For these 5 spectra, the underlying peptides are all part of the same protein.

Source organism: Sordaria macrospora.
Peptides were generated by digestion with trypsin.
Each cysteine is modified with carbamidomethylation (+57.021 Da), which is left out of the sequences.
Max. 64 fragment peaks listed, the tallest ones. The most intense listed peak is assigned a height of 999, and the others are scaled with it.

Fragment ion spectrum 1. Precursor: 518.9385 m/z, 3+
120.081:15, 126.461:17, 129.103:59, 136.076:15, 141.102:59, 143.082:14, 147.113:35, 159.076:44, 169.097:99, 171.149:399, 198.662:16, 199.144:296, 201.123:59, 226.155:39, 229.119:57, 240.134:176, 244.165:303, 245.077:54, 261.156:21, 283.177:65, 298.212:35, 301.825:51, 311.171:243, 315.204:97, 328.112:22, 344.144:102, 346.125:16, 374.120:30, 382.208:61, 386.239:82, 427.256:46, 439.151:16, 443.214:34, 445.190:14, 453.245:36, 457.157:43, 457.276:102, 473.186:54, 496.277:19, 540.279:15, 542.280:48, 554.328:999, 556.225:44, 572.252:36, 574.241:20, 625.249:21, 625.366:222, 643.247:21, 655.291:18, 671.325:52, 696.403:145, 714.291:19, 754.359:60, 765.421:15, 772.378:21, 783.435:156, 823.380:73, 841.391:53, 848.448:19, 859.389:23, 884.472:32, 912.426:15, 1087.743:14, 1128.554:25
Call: VVVEDETSAAPAAAPK, 99%
Explained peaks:
129.10	y1-H2O+
141.10	int(AP-CO)
143.08	int(AA)
147.11	y1+
159.08	int(SA)
169.10	int(AP)
171.15	a2+
199.14	b2+
201.12	int(VE-CO)
226.16	y2-H2O+
229.12	int(VE)
240.13	int(AAP)
244.17	y2+
245.08	int(ED)
298.21	b3+
311.17	int(AAPA)
315.20	y3+
328.11	int(DET-H2O)
344.14	int(VED)
346.13	int(DET)
374.12	int(EDE)
386.24	y4+
427.26	b4+
443.21	int(VVED)
457.28	y5+
473.19	int(VEDE)
542.28	b5+
554.33	y6+
625.37	y7+
671.33	b6+
696.40	y8+
754.36	b7-H2O+
765.42	y9-H2O+
772.38	b7+
783.44	y9+
841.39	b8-H2O+
912.43	b9-H2O+
1128.55	y12+

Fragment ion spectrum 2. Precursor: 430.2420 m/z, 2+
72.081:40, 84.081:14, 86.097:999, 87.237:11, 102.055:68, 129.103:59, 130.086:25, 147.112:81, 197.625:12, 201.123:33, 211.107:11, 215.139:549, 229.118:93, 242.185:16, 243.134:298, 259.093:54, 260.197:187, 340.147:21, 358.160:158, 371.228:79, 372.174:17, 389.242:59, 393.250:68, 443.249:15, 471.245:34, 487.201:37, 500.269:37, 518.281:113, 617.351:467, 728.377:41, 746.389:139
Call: LEVEELK, 99%
Explained peaks:
72.08	immonium V
84.08	immonium K-NH3
86.10	immonium L/I
102.06	immonium E
129.10	y1-H2O+
130.09	y1-NH3+
147.11	y1+
201.12	int(EV-CO)
211.11	int(EV-H2O)
215.14	a2+
229.12	int(EV)
242.19	y2-H2O+
243.13	b2+
259.09	int(EE)
260.20	y2+
340.15	int(EVE-H2O)
358.16	int(EVE)
371.23	y3-H2O+
372.17	int(EEL)
389.24	y3+
443.25	a4+
471.25	b4+
487.20	int(EVEE)
500.27	y4-H2O+
518.28	y4+
617.35	y5+
728.38	y6-H2O+
746.39	y6+

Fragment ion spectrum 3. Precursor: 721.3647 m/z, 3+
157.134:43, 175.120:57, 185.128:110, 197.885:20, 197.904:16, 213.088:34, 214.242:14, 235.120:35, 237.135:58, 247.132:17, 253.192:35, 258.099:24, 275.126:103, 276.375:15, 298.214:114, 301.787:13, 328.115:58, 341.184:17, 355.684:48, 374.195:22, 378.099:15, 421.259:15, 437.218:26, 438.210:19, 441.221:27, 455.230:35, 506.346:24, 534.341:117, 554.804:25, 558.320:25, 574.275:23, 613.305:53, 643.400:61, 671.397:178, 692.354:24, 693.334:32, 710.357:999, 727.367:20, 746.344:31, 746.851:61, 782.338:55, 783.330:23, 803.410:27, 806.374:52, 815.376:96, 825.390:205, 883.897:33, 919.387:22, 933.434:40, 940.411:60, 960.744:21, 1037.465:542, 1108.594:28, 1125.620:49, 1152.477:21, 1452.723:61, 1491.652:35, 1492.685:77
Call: LAIVHHPDKNPDDPTAHER, 99%
Explained peaks:
157.13	a2+
175.12	y1+
185.13	b2+
213.09	int(PD)
235.12	int(HP)
237.14	int(VH)
247.13	int(HH-CO)
275.13	int(HH)
298.21	b3+
328.12	int(PDD)
341.18	int(PDK)
355.68	y6++
374.20	int(VHH)
421.26	int(AIVH)
441.22	y3+
506.35	a5+
534.34	b5+
554.80	b10-NH3++
613.31	y5+
643.40	a6+
671.40	b6+
692.35	y6-H2O+
693.33	y6-NH3+
710.36	y6+
746.34	y13++
825.39	y7+
940.41	y8+
1037.47	y9+
1108.59	b10-NH3+
1125.62	b10+
1452.72	b13+

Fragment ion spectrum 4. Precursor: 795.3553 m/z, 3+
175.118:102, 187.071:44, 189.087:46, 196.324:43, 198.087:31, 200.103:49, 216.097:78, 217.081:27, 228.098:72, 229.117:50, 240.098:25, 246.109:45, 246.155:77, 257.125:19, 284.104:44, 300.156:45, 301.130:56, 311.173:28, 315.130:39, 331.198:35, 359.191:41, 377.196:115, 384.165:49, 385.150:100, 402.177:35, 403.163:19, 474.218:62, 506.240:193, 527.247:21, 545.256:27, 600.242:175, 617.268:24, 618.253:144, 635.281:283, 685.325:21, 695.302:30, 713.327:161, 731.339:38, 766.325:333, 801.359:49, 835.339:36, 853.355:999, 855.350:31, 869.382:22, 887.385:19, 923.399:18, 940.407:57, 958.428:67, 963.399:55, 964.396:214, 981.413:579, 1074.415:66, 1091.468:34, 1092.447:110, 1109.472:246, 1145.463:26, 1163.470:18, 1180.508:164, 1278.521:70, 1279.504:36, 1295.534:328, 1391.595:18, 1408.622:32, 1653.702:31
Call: DTWNTISSAIDAQQSMEEMAR, 99%
Explained peaks:
175.12	y1+
187.07	int(DA)
189.09	a2+
198.09	int(NT-H2O)
200.10	int(AQ)
216.10	int(NT)
217.08	b2+
228.10	int(SSA-H2O)
229.12	int(ID)
246.11	int(SSA)
246.16	y2+
257.13	int(QQ)
300.16	int(AID)
301.13	int(WN)
315.13	int(DAQ)
359.19	int(ISSA)
377.20	y3+
384.17	int(TWN-H2O)
385.15	b3-H2O+
402.18	int(TWN)
403.16	b3+
506.24	y4+
600.24	b5-H2O+
617.27	y5-H2O+
618.25	b5+
635.28	y5+
713.33	b6-H2O+
731.34	b6+
766.33	y6+
835.34	y7-H2O+
853.36	y7+
887.39	b8-H2O+
958.43	b9-H2O+
963.40	y8-H2O+
964.40	y8-NH3+
981.41	y8+
1091.47	y9-H2O+
1092.45	y9-NH3+
1109.47	y9+
1163.47	y10-NH3+
1180.51	y10+
1278.52	y11-NH3+
1295.53	y11+
1391.60	y12-NH3+
1408.62	y12+
1653.70	y15+

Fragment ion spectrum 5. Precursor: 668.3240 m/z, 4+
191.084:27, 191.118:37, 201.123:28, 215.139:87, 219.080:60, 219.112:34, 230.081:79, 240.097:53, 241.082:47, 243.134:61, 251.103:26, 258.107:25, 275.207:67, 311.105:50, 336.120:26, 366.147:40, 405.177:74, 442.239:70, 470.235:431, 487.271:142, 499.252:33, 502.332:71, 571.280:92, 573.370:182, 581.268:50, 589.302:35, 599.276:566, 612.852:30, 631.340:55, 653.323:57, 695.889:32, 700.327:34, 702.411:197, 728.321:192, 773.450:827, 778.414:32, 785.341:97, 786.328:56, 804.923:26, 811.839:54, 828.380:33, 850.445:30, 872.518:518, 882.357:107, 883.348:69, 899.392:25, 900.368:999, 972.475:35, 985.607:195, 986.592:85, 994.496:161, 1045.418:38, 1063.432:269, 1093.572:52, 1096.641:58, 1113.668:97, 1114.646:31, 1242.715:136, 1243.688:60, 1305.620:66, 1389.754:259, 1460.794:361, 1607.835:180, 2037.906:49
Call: RSPEEEGDYM[+15.9949]AFEQLVAEANLKK, 99%
Explained peaks:
191.08	int(M[+15.9949]A-CO)
191.12	int(AF-CO)
219.08	int(M[+15.9949]A)
219.11	int(AF)
240.10	int(EQ-H2O)
258.11	int(EQ)
275.21	y2+
311.11	int(YM[+15.9949])
336.12	int(GDY)
366.15	int(M[+15.9949]AF)
405.18	int(FEQ)
442.24	a4+
470.24	b4+
502.33	y4+
571.28	a5+
573.37	y5+
581.27	b5-H2O+
599.28	b5+
612.85	y11-H2O++
700.33	a6+
702.41	y6+
728.32	b6+
773.45	y7+
785.34	b7+
872.52	y8+
882.36	b8-H2O+
883.35	b8-NH3+
900.37	b8+
985.61	y9+
1045.42	b9-H2O+
1063.43	b9+
1096.64	y10-NH3+
1113.67	y10+
1242.72	y11+
1389.75	y12+
1460.79	y13+
1607.84	y14+

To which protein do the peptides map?
J domain-containing protein (SMACR_07415, A0A8S8ZLT3).

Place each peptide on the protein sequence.
LAIVHHPDKNPDDPTAHER (29-47), VVVEDETSAAPAAAPK (172-187), LEVEELK (305-311), DTWNTISSAIDAQQSMEEMAR (359-379), RSPEEEGDYMAFEQLVAEANLKK (457-479).

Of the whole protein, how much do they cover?
They cover 16% of the protein, 86 of its 522 residues.